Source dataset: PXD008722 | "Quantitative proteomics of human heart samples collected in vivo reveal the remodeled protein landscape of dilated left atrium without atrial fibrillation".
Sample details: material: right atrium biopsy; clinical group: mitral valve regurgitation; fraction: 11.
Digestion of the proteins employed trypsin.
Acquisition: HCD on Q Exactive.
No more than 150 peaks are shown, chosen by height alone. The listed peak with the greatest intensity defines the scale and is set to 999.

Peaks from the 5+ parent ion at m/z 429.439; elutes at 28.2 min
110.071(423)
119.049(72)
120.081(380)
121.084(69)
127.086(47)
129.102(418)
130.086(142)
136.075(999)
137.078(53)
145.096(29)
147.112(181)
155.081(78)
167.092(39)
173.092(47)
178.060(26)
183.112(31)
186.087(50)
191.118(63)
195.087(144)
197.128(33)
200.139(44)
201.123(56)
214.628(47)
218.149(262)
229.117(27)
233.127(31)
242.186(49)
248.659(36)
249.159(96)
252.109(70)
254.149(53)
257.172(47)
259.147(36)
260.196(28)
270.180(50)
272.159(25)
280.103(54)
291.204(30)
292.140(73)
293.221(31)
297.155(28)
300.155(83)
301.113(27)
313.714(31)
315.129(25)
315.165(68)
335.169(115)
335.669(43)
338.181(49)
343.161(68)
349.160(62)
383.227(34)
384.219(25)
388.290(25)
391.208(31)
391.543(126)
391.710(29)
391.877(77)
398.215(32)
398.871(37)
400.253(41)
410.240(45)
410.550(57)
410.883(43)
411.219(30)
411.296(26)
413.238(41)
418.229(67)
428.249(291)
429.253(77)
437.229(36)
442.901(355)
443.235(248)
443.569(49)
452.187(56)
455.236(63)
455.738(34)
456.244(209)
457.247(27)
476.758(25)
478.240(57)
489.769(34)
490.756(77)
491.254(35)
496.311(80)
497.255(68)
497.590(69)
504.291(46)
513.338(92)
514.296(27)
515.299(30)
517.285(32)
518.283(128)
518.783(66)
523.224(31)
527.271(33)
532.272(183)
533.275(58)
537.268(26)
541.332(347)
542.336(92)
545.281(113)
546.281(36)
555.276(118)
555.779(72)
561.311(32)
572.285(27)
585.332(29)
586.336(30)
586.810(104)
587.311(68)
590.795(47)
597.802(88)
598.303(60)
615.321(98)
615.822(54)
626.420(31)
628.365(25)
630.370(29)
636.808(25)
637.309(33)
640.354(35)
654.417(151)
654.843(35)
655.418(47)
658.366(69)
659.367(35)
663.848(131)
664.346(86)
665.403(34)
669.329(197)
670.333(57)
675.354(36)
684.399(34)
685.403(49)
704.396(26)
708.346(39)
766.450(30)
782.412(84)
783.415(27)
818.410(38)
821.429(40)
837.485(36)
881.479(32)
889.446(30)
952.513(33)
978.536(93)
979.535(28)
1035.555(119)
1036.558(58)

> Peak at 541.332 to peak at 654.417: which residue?
The separation is 113.085, consistent with leucine or isoleucine (L/I) at residue mass 113.084.

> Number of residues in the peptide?
Residues: 20.

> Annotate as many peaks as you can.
[(147.11, "y1 +K"), (218.15, "y2 +A"), (418.23, "y4 +AE"), (532.27, "y5 +N"), (669.33, "y6 +H"), (335.17, "y6^2"), (782.41, "y7 +I"), (881.48, "y8 +V"), (978.54, "y9 +P"), (489.77, "y9^2"), (1035.56, "y10 +G"), (518.28, "y10^2"), (586.81, "y11^2 +H"), (391.54, "y11^3"), (615.32, "y12^2 +G"), (410.55, "y12^3"), (663.85, "y13^2 +P"), (442.90, "y13^3"), (497.26, "y14^3 +Y"), (242.19, "b2 +IK"), (214.63, "b4^2 +AD"), (541.33, "b5 +I"), (654.42, "b6 +I"), (129.10, "y1-H2O"), (130.09, "y1-NH3"), (200.14, "y2-H2O"), (201.12, "y2-NH3"), (654.84, "y13-H2O^2"), (410.24, "b4-H2O"), (513.34, "a5"), (626.42, "a6"), (127.09, "PG-CO internal"), (155.08, "PG internal"), (167.09, "GH-CO internal"), (186.09, "NA internal"), (195.09, "GH internal"), (197.13, "PV internal"), (229.12, "DI internal"), (252.11, "HN internal"), (254.15, "GPV internal"), (292.14, "PGH internal"), (300.16, "ADI internal"), (315.13, "NAE internal"), (315.17, "KAD internal"), (349.16, "PGHG internal"), (391.21, "HGPV internal"), (413.24, "ADII internal"), (428.25, "KADI internal"), (452.19, "HNAE internal"), (545.28, "PGHGPV internal"), (561.31, "PVIHN internal"), (110.07, "immonium H"), (136.08, "immonium Y"), (137.08, "immonium Y iso1"), (335.67, "y6^2 iso1"), (391.88, "y11^3 iso1"), (410.88, "y12^3 iso1"), (411.22, "y12^3 iso2"), (429.25, "KADI internal iso1"), (443.24, "y13^3 iso1"), (443.57, "y13^3 iso2"), (497.59, "y14^3 iso1"), (518.78, "y10^2 iso1"), (533.28, "y5 iso1"), (542.34, "b5 iso1"), (546.28, "PGHGPV internal iso1"), (587.31, "y11^2 iso1"), (615.82, "y12^2 iso1"), (655.42, "b6 iso1"), (664.35, "y13^2 iso1"), (670.33, "y6 iso1"), (783.42, "y7 iso1"), (979.54, "y9 iso1"), (1036.56, "y10 iso1")]

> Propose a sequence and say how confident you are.
* IKADIIYPGHGPVIHNAEAK | high

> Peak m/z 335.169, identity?
You are looking at y6^2 at m/z 335.169, which corresponds to the last 6 residues (HNAEAK), charge 2+.

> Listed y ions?
y1, y2, y4, y5, y6, y7, y8, y9, y10, y11, y12, y13 and y14.

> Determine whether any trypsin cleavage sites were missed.
The peptide has 1, after K2.